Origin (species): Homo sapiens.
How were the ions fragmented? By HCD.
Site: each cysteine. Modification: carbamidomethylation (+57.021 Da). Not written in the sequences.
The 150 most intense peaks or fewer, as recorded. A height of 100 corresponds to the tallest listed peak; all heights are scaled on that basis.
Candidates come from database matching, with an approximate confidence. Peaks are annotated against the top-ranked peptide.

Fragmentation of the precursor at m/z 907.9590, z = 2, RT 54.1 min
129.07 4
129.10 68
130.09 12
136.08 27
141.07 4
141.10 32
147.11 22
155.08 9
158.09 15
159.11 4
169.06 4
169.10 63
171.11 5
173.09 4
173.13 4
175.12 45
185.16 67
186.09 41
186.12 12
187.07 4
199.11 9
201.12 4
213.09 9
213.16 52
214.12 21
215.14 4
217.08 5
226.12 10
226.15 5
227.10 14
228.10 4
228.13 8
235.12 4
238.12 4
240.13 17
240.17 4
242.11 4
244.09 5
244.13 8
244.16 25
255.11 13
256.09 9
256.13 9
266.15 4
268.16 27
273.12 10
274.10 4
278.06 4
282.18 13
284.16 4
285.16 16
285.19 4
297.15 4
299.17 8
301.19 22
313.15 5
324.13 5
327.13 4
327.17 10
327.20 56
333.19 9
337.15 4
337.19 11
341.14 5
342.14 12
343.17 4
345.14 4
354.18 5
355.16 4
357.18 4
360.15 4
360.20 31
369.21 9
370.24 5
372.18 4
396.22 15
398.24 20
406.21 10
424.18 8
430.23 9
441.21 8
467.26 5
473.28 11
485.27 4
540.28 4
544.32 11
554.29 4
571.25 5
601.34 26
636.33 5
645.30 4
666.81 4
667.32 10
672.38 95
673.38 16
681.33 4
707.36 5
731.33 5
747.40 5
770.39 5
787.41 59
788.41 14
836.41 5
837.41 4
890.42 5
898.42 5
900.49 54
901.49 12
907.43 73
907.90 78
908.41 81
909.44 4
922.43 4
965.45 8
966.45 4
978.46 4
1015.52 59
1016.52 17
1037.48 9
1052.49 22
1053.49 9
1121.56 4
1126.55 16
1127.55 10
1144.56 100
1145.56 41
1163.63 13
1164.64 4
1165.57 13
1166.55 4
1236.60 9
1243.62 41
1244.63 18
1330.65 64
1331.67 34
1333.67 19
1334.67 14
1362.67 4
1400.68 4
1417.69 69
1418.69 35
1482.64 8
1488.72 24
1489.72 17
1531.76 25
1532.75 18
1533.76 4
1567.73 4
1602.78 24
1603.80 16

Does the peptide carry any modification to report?
No, none.

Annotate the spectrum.
175.12 y1 | 360.20 y3 | 473.28 y4 | 544.32 y5 | 601.34 y6 | 672.38 y7 | 787.41 y8 | 900.49 y9 | 1015.52 y10 | 1144.56 y11 | 1243.62 y12 | 1330.65 y13 | 1417.69 y14 | 1488.72 y15 | 1602.78 y16 | 213.16 b2 | 327.20 b3 | 398.24 b4 | 485.27 b5 | 158.09 y1-NH3 | 343.17 y3-NH3 | 770.39 y8-NH3 | 1126.55 y11-H2O | 467.26 b5-H2O | 554.29 b6-H2O | 898.42 b9-NH3 | 185.16 a2 | 370.24 a4 | 129.07 internal AG | 171.11 internal IG | 186.09 internal NA | 186.12 internal VN-CO | 187.07 internal DA | 214.12 internal VN | 244.09 internal DAG | 255.11 internal NAS-H2O | 273.12 internal NAS | 285.16 internal VNA | 299.17 internal IGQ | 357.18 internal IDAG | 372.18 internal VNAS | 673.38 y7 iso1 | 788.41 y8 iso1 | 901.49 y9 iso1 | 1016.52 y10 iso1 | 1127.55 y11-H2O iso1 | 1145.56 y11 iso1 | 1244.63 y12 iso1 | 1331.67 y13 iso1 | 1418.69 y14 iso1 | 1489.72 y15 iso1

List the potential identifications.
- IVNASSVEDIDAGAIGQR [90%]

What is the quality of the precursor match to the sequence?
The calculated m/z comes out at 907.9658, for an error of -7.5 ppm.

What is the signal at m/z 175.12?
The annotation at m/z 175.12 is y1, which stands for the last residue (R), charge 1+.

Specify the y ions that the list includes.
y1, y3, y4, y5, y6, y7, y8, y9, y10, y11, y12, y13, y14, y15 and y16.